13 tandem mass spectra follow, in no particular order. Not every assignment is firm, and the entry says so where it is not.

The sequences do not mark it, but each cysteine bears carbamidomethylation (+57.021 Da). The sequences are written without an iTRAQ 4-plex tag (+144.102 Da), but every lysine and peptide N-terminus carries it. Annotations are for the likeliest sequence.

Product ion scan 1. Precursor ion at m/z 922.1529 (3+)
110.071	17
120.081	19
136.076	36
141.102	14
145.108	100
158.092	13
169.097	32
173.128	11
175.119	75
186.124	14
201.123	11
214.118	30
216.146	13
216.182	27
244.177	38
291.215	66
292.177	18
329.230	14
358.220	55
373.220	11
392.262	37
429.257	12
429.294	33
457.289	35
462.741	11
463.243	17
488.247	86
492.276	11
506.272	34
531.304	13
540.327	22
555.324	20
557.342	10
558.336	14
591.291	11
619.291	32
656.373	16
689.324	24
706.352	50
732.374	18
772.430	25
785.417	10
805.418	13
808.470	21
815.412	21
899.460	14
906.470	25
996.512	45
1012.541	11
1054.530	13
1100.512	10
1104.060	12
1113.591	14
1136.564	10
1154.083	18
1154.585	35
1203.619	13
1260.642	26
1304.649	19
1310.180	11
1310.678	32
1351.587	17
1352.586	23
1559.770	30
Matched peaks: {"immonium F": 120.081, "immonium Y": 136.076, "internal PA-CO": 141.102, "cleaved tag": 145.108, "y1-NH3": 158.092, "internal PA": 169.097, "internal VT-CO": 173.128, "y1": 175.119, "internal NV-CO": 186.124, "internal VT": 201.123, "internal NV": 214.118, "a1": 216.182, "b1": 244.177, "b2": 358.220, "a3": 429.294, "b3": 457.289, "b4-H2O": 540.327, "b4": 558.336, "y5-H2O": 591.291, "y6-NH3": 689.324, "y6": 706.352, "b6": 772.430, "y7": 805.418, "y8": 906.470, "y18++": 996.512, "b20++": 1113.591, "y10": 1136.564, "y21++": 1154.083, "y21++ iso1": 1154.585, "y22++": 1203.619, "y23++": 1260.642, "y12": 1304.649, "y15": 1559.770}
Possible sequences:
- VNVTVDYIRPASPATETVPAFSER as its M+1 isotope 0.99
PTMs: only the fixed ones
Chemical formula: C120[13C]3H195N32[15N]O39
Protein's organism: Mus musculus
Measured neutral mass: 2763.437 Da (M+1 peak)

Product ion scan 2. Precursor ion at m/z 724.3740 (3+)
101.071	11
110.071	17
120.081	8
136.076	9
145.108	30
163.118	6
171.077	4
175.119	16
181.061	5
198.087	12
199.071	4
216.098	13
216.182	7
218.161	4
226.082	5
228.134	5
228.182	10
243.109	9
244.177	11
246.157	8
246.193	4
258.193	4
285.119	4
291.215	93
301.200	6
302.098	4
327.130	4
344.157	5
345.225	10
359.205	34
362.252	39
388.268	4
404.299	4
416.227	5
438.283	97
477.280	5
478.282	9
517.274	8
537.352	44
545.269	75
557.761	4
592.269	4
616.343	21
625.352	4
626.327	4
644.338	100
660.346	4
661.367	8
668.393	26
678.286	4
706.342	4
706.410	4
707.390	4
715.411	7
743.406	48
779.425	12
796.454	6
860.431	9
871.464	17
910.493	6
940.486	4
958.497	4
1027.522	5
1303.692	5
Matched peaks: {"immonium Q": 101.071, "immonium F": 120.081, "cleaved tag": 145.108, "internal QS-H2O": 198.087, "internal QS": 216.098, "a1": 216.182, "internal VQ": 228.134, "internal NQ": 243.109, "b1": 244.177, "y1": 291.215, "internal N(+0.98)GE": 302.098, "internal TNQ": 344.157, "b2": 359.205, "b3": 416.227, "y2": 438.283, "a4": 517.274, "y3": 537.352, "b4": 545.269, "a5": 616.343, "b5-H2O": 626.327, "b5": 644.338, "y4": 668.393, "a6": 715.411, "b6": 743.406, "y5-NH3": 779.425, "y5": 796.454, "b7": 871.464, "y6": 910.493, "b8-H2O": 940.486, "b8": 958.497, "b9-H2O": 1027.522}
Possible sequences:
- VN(+0.98)GEVVQSSNTNQMVFK as its M+1 isotope 0.85
- another sequence or form 0.15
PTMs: deamidation on N2
Chemical formula: C87[13C]6H152N24[15N]2O31S
Protein's organism: Mus musculus
Measured neutral mass: 2170.100 Da (M+1 peak)

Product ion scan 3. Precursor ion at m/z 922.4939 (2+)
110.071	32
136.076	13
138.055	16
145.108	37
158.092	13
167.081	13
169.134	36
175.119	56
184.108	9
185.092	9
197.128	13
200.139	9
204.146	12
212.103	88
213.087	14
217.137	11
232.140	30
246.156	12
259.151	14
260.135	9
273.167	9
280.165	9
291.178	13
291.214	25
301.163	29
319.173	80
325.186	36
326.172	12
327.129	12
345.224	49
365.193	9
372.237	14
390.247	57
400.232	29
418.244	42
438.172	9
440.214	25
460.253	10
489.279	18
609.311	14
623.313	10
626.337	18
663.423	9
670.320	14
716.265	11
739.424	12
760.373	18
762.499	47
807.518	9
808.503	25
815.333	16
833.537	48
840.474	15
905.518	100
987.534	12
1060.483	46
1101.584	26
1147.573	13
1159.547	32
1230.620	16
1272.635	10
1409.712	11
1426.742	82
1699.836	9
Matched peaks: {"immonium H": 110.071, "cleaved tag": 145.108, "y1-NH3": 158.092, "y1": 175.119, "a1": 204.146, "b1": 232.140, "a2": 291.178, "b2-H2O": 301.163, "b2": 319.173, "internal PVE": 326.172, "internal IHGG": 365.193, "a3": 390.247, "b3-H2O": 400.232, "b3": 418.244, "internal PVEN": 440.214, "y5": 489.279, "y6-NH3": 609.311, "y6": 626.337, "y7": 739.424, "y8": 840.474, "y9": 987.534, "y10": 1101.584, "y11": 1230.620, "y13-NH3": 1409.712, "y13": 1426.742}
Possible sequences:
- SSVPVENFTIHGGLSR 0.99
PTMs: only the fixed ones
Chemical formula: C78[13C]3H130N23[15N]O25
Precursor mass error: +1.2 ppm
Protein's organism: Mus musculus
Measured neutral mass: 1842.973 Da

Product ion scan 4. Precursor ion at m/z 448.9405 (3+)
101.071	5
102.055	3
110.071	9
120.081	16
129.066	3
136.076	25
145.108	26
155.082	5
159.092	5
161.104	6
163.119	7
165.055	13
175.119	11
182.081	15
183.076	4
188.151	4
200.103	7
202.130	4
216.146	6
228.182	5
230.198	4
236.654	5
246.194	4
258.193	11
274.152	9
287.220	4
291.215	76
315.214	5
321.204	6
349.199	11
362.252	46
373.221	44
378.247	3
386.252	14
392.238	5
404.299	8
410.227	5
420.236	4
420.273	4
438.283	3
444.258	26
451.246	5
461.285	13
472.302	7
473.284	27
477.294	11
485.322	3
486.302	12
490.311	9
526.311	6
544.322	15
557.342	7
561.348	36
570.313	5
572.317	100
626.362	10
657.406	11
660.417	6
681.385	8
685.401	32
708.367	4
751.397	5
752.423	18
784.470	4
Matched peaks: {"immonium Q": 101.071, "cleaved tag": 145.108, "internal AQ": 200.103, "a1": 230.198, "b1": 258.193, "y1": 291.215, "y2": 362.252, "b2": 373.221, "b3": 444.258, "y3-H2O": 472.302, "y3-NH3": 473.284, "y3": 490.311, "a4": 544.322, "y4": 561.348, "b4": 572.317, "a5": 657.406, "y5": 660.417, "b5": 685.401, "b6": 784.470}
Possible sequences:
- IN(+0.98)AQIVAQAK 0.98
PTMs: deamidation on N2
Chemical formula: C54[13C]6H105N15[15N]2O17
Precursor mass error: -1.5 ppm
Protein's organism: Mus musculus
Measured neutral mass: 1343.800 Da

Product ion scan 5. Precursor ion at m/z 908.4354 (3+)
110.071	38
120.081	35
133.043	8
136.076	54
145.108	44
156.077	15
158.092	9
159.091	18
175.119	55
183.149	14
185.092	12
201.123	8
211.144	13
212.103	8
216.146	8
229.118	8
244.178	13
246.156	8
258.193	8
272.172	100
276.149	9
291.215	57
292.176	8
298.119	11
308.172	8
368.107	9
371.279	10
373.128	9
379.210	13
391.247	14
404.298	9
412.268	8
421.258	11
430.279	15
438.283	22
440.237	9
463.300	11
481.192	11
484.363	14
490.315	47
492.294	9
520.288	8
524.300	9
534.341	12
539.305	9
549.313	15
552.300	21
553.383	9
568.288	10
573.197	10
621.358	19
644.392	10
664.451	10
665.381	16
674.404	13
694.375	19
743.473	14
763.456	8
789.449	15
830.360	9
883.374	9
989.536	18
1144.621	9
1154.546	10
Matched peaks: {"immonium H": 110.071, "immonium F": 120.081, "immonium Y": 136.076, "cleaved tag": 145.108, "y1-NH3": 158.092, "y1": 175.119, "b1": 244.178, "y2": 272.172, "b2": 391.247, "b3": 490.315, "internal PNMDD": 573.197, "b4": 621.358, "y10": 1154.546}
Possible sequences:
- VFVMPNMDDVYIPIMHSAMDPR as its M+1 isotope 0.55
- VFVMPN(+0.98)MDDVYIPIMHSAMDPR 0.05
- another sequence or form 0.40
Either deamidation, or the instrument picked a heavier isotope.
Measured neutral mass: 2722.284 Da (M+1 peak)

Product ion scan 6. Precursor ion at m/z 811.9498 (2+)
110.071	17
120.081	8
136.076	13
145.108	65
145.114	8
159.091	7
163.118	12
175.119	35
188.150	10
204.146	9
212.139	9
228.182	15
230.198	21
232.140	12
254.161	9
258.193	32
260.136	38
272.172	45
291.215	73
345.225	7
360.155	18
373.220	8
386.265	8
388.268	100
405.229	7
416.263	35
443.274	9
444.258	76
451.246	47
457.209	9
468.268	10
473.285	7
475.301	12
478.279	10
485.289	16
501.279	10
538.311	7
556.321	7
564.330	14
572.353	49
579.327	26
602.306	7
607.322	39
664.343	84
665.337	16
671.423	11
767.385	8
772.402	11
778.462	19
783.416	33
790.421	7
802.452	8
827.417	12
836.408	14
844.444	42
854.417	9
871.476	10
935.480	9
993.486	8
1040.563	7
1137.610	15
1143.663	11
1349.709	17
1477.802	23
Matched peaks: {"immonium F": 120.081, "cleaved tag": 145.108, "a1": 204.146, "b1": 232.140, "y1": 291.215, "internal PFD": 360.155, "y2": 451.246, "b3-NH3": 468.268, "y3": 564.330, "y5": 778.462, "precursor-H2O++": 802.452, "b6-NH3": 827.417, "b6": 844.444, "y7": 1040.563, "y8": 1137.610}
Possible sequences:
- SPRPFDLTLCK as its M+1 isotope 0.99
PTMs: only the fixed ones
Chemical formula: C67[13C]6H120N18[15N]2O19S
Protein's organism: Mus musculus
Measured neutral mass: 1621.885 Da (M+1 peak)

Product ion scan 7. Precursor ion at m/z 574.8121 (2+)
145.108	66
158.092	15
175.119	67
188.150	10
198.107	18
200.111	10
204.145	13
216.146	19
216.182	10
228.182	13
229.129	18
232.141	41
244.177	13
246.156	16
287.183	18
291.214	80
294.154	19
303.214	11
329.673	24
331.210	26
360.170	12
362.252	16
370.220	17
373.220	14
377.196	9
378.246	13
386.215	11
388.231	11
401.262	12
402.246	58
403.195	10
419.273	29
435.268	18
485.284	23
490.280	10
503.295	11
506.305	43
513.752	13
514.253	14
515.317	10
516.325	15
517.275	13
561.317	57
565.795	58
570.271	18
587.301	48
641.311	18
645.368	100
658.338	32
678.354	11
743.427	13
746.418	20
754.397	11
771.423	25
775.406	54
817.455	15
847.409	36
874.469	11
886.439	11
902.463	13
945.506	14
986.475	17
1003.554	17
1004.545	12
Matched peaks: {"cleaved tag": 145.108, "y1-NH3": 158.092, "y1": 175.119, "y2-NH3": 229.129, "y2": 246.156, "b4++": 294.154, "b5++": 329.673, "y3-NH3": 360.170, "y3": 377.196, "b6++": 386.215, "y4": 490.280, "y5": 561.317, "precursor-NH3++": 565.795, "b4-NH3": 570.271, "b4": 587.301, "b5-NH3": 641.311, "b5": 658.338, "a6": 743.427, "b6-NH3": 754.397, "b6": 771.423, "y8": 847.409, "a7": 874.469, "b7": 902.463}
Possible sequences:
- RGNDAIMAR as its M+1 isotope 0.99
PTMs: only the fixed ones
Chemical formula: C43[13C]3H82N17[15N]O14S
Protein's organism: Mus musculus
Measured neutral mass: 1147.610 Da (M+1 peak)

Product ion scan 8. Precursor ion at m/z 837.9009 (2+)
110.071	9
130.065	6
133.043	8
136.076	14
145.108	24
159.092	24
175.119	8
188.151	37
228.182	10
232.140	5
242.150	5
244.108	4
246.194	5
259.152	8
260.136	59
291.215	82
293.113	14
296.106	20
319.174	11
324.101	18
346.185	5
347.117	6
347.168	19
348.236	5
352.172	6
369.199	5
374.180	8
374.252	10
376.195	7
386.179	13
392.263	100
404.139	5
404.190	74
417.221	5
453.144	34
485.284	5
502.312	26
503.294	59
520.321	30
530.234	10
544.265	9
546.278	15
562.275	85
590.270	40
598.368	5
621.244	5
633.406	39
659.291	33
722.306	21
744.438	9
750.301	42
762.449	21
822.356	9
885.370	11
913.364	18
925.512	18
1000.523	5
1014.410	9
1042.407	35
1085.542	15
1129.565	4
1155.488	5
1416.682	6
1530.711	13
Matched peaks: {"immonium C(cam)": 133.043, "immonium Y": 136.076, "cleaved tag": 145.108, "immonium W": 159.092, "a1": 232.140, "internal IQ": 242.150, "internal GW": 244.108, "b1": 260.136, "y1": 291.215, "internal YE": 293.113, "internal CY-CO": 296.106, "a2": 319.174, "internal CY": 324.101, "internal WC": 347.117, "b2": 347.168, "y2-H2O": 374.252, "a3": 376.195, "b3-H2O": 386.179, "y2": 392.263, "internal GWC": 404.139, "b3": 404.190, "internal CYE": 453.144, "y3-H2O": 502.312, "y3-NH3": 503.294, "y3": 520.321, "a4": 562.275, "b4": 590.270, "y4": 633.406, "a5": 722.306, "y5-H2O": 744.438, "b5": 750.301, "y5": 762.449, "a6": 885.370, "b6": 913.364, "y6": 925.512, "a7": 1014.410, "b7": 1042.407, "y7": 1085.542, "b8": 1155.488}
Possible sequences:
- DSGWCYEIQTK 0.99
PTMs: only the fixed ones
Chemical formula: C68[13C]6H111N17[15N]2O23S
Precursor mass error: -5.4 ppm
Measured neutral mass: 1673.787 Da

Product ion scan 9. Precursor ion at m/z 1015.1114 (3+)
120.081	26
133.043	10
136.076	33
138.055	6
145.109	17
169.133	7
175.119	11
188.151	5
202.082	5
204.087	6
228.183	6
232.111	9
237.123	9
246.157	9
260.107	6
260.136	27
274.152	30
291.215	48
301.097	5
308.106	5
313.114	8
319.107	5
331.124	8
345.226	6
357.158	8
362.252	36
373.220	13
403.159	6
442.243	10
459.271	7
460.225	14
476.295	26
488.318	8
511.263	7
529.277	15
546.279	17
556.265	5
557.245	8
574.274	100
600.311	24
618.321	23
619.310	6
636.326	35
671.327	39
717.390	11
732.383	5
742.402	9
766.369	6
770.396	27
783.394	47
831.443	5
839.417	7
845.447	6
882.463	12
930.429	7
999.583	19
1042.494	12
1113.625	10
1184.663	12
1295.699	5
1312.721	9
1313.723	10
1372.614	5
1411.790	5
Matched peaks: {"immonium F": 120.081, "immonium C(cam)": 133.043, "immonium Y": 136.076, "cleaved tag": 145.109, "internal SN": 202.082, "internal VC-CO": 232.111, "a1": 246.157, "internal VC": 260.107, "b1": 274.152, "y1": 291.215, "internal CGT-H2O": 301.097, "internal FC": 308.106, "internal SNE-H2O": 313.114, "internal CGT": 319.107, "internal SNE": 331.124, "y2-NH3": 345.226, "internal PVC": 357.158, "y2": 362.252, "y3-NH3": 459.271, "y3": 476.295, "a3": 546.279, "b3-H2O": 556.265, "b3-NH3": 557.245, "b3": 574.274, "y4": 636.326, "b4": 671.327, "a5": 742.402, "y5-NH3": 766.369, "b5": 770.396, "y5": 783.394, "y6": 882.463, "b6": 930.429, "y7": 1042.494, "y10": 1372.614}
Possible sequences:
- EWNPVCGTN(+0.98)GFTYSNECVFCNAK 0.90
PTMs: deamidation on N9
Chemical formula: C126[13C]6H191N33[15N]2O42S3
Precursor mass error: -2.2 ppm
Protein's organism: Mus musculus
Measured neutral mass: 3042.312 Da

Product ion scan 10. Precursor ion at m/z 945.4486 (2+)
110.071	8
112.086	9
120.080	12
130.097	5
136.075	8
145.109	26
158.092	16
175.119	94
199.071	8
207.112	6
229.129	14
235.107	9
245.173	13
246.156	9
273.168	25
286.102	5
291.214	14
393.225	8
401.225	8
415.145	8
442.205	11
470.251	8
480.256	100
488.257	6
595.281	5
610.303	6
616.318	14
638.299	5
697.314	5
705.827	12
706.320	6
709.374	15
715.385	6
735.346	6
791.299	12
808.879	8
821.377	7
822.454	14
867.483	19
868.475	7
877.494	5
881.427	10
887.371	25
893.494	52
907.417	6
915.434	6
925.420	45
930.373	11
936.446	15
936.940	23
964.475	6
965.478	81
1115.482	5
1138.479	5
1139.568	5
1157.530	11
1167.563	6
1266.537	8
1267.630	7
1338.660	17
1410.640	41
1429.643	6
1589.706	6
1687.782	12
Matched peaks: {"immonium R-NH3": 112.086, "immonium F": 120.080, "cleaved tag": 145.109, "y1-NH3": 158.092, "y1": 175.119, "internal SF-CO": 207.112, "y2-NH3": 229.129, "internal SF": 235.107, "a1": 245.173, "y2": 246.156, "b1": 273.168, "y3": 393.225, "b2": 401.225, "b3-H2O": 470.251, "y4": 480.256, "b3": 488.257, "y5": 595.281, "b4": 616.318, "y6-NH3": 706.320, "b5": 715.385, "y8-H2O": 907.417, "y8": 925.420, "precursor-H2O++": 936.446, "precursor-NH3++": 936.940, "b7": 965.478, "a9": 1139.568, "b9": 1167.563, "b11": 1410.640}
Possible sequences:
- QQSQVLDAMQDSFAR with a sodium ion in place of a proton (+21.982 Da) (unlocalised) 0.90
Protein's organism: Mus musculus
Measured neutral mass: 1888.883 Da

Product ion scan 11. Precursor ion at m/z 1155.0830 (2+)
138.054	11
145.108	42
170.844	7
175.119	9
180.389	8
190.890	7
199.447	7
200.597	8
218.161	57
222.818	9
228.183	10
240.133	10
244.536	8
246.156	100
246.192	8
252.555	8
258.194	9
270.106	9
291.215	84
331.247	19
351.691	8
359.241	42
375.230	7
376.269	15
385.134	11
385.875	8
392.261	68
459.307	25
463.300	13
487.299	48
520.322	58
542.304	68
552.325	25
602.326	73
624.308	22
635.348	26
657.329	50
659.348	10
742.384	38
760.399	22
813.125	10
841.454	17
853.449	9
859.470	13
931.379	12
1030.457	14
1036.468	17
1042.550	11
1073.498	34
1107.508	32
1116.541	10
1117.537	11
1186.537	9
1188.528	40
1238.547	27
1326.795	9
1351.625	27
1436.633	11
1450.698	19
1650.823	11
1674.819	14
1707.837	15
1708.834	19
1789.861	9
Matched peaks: {"cleaved tag": 145.108, "a1": 218.161, "b1": 246.156, "y1": 291.215, "a2": 331.247, "b2": 359.241, "y2": 392.261, "a3": 459.307, "y3": 463.300, "b3": 487.299, "y4": 520.322, "b4": 602.326, "y5": 635.348, "b5": 659.348, "b6-H2O": 742.384, "b6": 760.399, "b7-H2O": 841.454, "b7": 859.470, "y8": 1036.468, "y9": 1107.508, "y10": 1238.547, "y11": 1351.625, "y12": 1450.698, "y14": 1650.823, "b14": 1674.819, "y15": 1707.837, "y15 iso1": 1708.834}
Possible sequences:
- TIQDGTVVLMATYDDGATK with a sodium ion in place of a proton (+21.982 Da); the site is not settled 0.90
Protein's organism: Mus musculus
Measured neutral mass: 2308.151 Da

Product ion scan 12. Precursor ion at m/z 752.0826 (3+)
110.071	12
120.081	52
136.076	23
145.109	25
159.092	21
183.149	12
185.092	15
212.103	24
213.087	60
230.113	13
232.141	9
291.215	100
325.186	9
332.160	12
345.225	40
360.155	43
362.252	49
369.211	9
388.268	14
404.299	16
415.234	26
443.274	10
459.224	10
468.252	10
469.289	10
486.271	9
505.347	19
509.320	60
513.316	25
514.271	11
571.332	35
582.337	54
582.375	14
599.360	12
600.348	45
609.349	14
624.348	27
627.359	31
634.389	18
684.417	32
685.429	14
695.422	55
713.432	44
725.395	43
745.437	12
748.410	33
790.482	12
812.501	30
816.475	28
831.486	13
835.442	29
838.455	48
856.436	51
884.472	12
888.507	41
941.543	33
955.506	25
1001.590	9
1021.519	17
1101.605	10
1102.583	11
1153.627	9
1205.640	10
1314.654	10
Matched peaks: {"cleaved tag": 145.109, "immonium W": 159.092, "b4": 514.271, "a5": 599.360, "b5-H2O": 609.349, "b5": 627.359, "y7": 748.410, "y8": 835.442, "b7": 838.455, "y9": 1021.519, "y11": 1205.640}
Possible sequences:
- NAPSLPNPLALWSPPQGPPR as its M+1 isotope 0.90
PTMs: only the fixed ones
Chemical formula: C101[13C]3H161N28[15N]O27
Protein's organism: Mus musculus
Measured neutral mass: 2253.226 Da (M+1 peak)

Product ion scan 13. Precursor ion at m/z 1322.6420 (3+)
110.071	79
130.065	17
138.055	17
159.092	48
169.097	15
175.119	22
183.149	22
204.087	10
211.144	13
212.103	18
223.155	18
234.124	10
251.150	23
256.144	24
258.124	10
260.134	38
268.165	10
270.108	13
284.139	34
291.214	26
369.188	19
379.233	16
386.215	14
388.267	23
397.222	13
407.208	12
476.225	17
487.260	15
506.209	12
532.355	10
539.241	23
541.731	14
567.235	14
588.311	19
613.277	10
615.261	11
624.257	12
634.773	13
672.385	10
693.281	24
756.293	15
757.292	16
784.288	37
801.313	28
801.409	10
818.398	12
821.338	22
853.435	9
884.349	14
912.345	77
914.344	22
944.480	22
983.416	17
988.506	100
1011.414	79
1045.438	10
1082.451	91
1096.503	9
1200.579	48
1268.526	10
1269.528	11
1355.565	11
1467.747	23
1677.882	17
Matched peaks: {"immonium H": 110.071, "immonium W": 159.092, "internal PA": 169.097, "y1": 175.119, "internal LP-CO": 183.149, "internal LP": 211.144, "internal PN": 212.103, "internal LH-CO": 223.155, "internal LH": 251.150, "internal PW-CO": 256.144, "internal AW": 258.124, "b1": 260.134, "internal PAV": 268.165, "internal PDG": 270.108, "internal PW": 284.139, "y3-NH3": 369.188, "internal PLPA": 379.233, "y3": 386.215, "internal LPW": 397.222, "b2": 407.208, "y4": 487.260, "a3": 539.241, "b3": 567.235, "y5": 588.311, "b4": 624.257, "a5": 756.293, "a5 iso1": 757.292, "b5": 784.288, "y7": 818.398, "a6": 884.349, "b6": 912.345, "a7": 983.416, "y9": 988.506, "b7": 1011.414, "b8": 1082.451, "y11": 1200.579, "b9": 1268.526, "b9 iso1": 1269.528, "b10": 1355.565, "y14": 1467.747, "y16": 1677.882}
Possible sequences:
- DFCGCQVAWSSAQLHLPWPLPAVPDGLTETTPNR as its M+1 isotope 0.90
- DFCGCQVAWSSAQ(+0.98)LHLPWPLPAVPDGLTETTPNR 0.05
Either deamidation, or the instrument picked a heavier isotope.
PTMs: only the fixed ones
Chemical formula: C174[13C]3H266N47[15N]O52S2
Protein's organism: Mus musculus
Measured neutral mass: 3964.904 Da (M+1 peak)

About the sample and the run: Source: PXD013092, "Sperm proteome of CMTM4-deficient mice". The sample material stems from Mus musculus. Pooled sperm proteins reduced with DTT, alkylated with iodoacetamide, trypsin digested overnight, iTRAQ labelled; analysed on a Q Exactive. Sample details: material: sperm; itraq mix: Cmtm4 knockout and wild type. Peptides were generated by digestion with trypsin. Data were collected on Q Exactive.